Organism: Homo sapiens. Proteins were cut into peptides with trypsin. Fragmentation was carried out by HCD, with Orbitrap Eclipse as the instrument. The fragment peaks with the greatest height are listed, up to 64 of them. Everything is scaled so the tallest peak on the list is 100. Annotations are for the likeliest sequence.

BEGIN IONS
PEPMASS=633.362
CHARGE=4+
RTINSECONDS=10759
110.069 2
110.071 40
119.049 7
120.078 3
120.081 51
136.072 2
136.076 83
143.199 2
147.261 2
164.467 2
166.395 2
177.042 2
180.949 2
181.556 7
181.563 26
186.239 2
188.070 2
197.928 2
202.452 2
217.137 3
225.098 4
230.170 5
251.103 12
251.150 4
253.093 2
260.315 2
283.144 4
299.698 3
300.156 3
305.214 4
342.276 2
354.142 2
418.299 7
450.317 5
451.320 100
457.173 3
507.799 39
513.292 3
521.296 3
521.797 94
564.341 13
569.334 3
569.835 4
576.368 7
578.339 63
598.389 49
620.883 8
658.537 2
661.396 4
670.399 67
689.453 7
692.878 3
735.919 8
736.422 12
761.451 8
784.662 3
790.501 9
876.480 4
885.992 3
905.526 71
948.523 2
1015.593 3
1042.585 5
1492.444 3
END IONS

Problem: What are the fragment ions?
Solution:
mz,ion
451.320,y1
598.389,y2
299.698,y2(2+)
761.451,y3
876.480,y4
418.299,b1
576.368,b3
689.453,b4
790.501,b5
905.526,b6
1042.585,b7
521.797,b7(2+)
578.339,b8(2+)
670.399,b10(2+)
735.919,b11(2+)
569.334,b8-H2O(2+)
661.396,b10-H2O(2+)
225.098,internal-DH-CO
251.150,internal-HL
253.093,internal-DH
300.156,internal-LAD
354.142,internal-TDH
110.071,imm H
120.081,imm F
136.076,imm Y
305.214,intact tag
569.835,b8-H2O(2+) 13C
736.422,b11(2+) 13C

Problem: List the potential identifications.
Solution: (+304.21)-IASITDHLIAMLADYFK(+304.21) (confident)